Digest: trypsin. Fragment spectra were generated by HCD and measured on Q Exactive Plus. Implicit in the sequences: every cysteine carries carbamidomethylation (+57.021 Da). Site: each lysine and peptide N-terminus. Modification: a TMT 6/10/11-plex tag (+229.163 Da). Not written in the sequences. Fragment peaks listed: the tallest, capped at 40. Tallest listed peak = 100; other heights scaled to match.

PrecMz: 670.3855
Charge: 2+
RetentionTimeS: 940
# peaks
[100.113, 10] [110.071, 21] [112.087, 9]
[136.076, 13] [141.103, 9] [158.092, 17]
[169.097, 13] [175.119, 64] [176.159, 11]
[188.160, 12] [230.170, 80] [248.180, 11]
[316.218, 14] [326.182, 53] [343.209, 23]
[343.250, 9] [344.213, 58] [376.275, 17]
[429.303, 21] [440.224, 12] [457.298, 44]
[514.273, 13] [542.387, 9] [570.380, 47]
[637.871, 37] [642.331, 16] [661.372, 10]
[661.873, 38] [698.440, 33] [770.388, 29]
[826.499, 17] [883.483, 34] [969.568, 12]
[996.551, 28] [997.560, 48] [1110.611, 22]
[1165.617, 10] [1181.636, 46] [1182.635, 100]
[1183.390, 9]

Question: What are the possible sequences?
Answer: NLLQQGNPAR
Certainty: high, 99%
Next best: nothing close

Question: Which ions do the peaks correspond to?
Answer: 230.17 is cleaved tag, 175.12 is y1, 344.21 is b1, 326.18 is y3-NH3, 997.56 is b7, 570.38 is b3, 457.30 is b2, 661.87 is p-NH3²⁺, 883.48 is y8, 698.44 is b4, 770.39 is y7, 996.55 is y9, 343.21 is y3, 429.30 is a2, 158.09 is y1-NH3, 826.50 is b5, 642.33 is y6, 316.22 is a1, 514.27 is y5, 169.10 is int(PA), 969.57 is a7, 440.22 is y4-NH3, 542.39 is a3, 112.09 is R-NH3 immonium, 141.10 is int(PA-CO)

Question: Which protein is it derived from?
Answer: Serine/threonine-protein kinase ULK3 (ULK3, Q5ZJH6), residues 354 to 363.

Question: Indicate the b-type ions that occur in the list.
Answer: b1, b2, b3, b4, b5 and b7.